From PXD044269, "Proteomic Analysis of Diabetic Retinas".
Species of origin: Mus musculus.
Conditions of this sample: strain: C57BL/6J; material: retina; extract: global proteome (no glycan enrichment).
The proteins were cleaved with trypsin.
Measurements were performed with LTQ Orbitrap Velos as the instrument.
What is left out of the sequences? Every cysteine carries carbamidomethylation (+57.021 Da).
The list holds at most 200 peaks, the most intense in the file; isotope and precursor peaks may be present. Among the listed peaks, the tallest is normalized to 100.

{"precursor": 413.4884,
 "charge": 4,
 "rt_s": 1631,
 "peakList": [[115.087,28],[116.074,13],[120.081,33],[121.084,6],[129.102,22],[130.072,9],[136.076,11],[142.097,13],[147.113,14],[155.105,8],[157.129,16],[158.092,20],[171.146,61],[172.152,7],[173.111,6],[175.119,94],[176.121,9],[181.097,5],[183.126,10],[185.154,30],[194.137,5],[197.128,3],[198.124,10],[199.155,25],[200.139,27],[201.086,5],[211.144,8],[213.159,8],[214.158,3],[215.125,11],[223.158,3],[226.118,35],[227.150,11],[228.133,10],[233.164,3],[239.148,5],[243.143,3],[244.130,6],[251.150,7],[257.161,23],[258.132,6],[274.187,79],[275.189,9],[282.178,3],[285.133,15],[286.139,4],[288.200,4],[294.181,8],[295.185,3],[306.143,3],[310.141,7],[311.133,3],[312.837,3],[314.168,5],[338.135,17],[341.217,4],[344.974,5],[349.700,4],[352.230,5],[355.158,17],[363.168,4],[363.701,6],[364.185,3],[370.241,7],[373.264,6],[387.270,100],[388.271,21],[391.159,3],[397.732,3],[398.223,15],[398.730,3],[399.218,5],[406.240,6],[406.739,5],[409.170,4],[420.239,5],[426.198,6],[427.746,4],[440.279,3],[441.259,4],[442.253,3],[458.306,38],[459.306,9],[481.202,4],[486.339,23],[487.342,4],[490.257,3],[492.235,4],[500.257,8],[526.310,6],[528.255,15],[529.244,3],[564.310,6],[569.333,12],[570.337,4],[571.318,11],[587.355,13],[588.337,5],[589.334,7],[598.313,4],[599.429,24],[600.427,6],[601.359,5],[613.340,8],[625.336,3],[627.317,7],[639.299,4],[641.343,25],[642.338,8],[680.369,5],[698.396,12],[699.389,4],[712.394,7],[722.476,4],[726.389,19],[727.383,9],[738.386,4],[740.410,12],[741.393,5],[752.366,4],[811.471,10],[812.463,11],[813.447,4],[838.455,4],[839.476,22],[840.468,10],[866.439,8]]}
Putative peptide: VVDKFHIPQEALVR
Reliability: almost certain
Mods: none
Elemental formula: C76H123N21O20
Monoisotopic mass: 1649.9253 Da
Precursor mass error: -0.5 ppm
Share of listed intensity explained: 56%
Bond coverage: 9 of 13
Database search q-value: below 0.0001
Source protein: Rod cGMP-specific 3',5'-cyclic phosphodiesterase subunit alpha (Pde6a, P27664)
Location: 531-544
Taxon: Mus musculus
Order not shown by the fragments: V1-D3, K4-F5, P8-Q9
Assignments:
- y1, 175.12
- y2, 274.19
- y3, 387.27
- y3²⁺, 194.14
- y4, 458.31
- y5, 587.36
- y5²⁺, 294.18
- y7, 812.46
- b3, 314.17
- b5, 589.33
- b6, 726.39
- b6²⁺, 363.70
- b7, 839.48
- b7²⁺, 420.24
- y1-NH3, 158.09
- y2-NH3, 257.16
- y3-NH3, 370.24
- y5-H2O, 569.33
- y6-NH3²⁺, 349.70
- y7-H2O²⁺, 397.73
- y7-NH3²⁺, 398.22
- b5-H2O, 571.32
- b12-H2O²⁺, 680.37
- a2, 171.15
- a6, 698.40
- internal PQ-CO, 198.12
- internal EA, 201.09
- internal IP, 211.14
- internal LV, 213.16
- internal PQ, 226.12
- internal DK, 244.13
- internal HI, 251.15
- internal FH, 285.13
- internal PQE, 355.16
- internal PQEA, 426.20
- internal KFHI, 526.31
- internal DKFH, 528.26
- imm(F), 120.08
- imm(F) isotope, 121.08
- a2 isotope, 172.15
- y1 isotope, 176.12
- y2 isotope, 275.19
- internal FH isotope, 286.14
- y3 isotope, 388.27
- y4 isotope, 459.31
- y5-H2O isotope, 570.34